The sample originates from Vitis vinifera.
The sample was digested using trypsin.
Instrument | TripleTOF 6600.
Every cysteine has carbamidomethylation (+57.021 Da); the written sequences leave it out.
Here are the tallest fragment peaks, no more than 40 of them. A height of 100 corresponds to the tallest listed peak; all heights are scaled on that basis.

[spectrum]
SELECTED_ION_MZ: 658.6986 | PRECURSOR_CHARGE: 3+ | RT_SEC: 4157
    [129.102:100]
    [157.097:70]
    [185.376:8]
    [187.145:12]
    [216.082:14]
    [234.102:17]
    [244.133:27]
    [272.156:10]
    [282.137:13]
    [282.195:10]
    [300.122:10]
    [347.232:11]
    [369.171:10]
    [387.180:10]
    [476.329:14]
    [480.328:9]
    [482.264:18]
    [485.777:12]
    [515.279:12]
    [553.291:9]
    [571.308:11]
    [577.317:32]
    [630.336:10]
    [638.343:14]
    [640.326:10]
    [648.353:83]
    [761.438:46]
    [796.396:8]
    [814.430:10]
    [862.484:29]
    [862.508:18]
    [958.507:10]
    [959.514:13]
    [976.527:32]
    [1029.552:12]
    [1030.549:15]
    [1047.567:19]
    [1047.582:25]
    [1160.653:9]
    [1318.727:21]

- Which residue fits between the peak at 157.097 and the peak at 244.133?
  The two peaks differ by 87.036; this matches serine (S), residue mass 87.032.

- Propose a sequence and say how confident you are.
  GVSPTTISALANTLATELSK, probability 99%

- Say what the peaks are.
  y3: 347.232
y5: 577.317
y6: 648.353
y7: 761.438
y8: 862.484
y9: 976.527
y10: 1047.567
y11: 1160.653
y13: 1318.727
b2: 157.097
b3: 244.133
b9: 814.430
y6-18: 630.336
y9-18: 958.507
y9-17: 959.514
y10-18: 1029.552
y10-17: 1030.549
y10-18^2+: 515.279
b7-18: 638.343
a2: 129.102
int. ISA: 272.156
int. PTTISA: 571.308

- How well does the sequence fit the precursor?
  The computed m/z is 658.6966; the error is therefore +3.0 ppm.

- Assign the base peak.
  m/z 129.102 represents a2, namely the first 2 residues (GV), charge 1+, minus CO.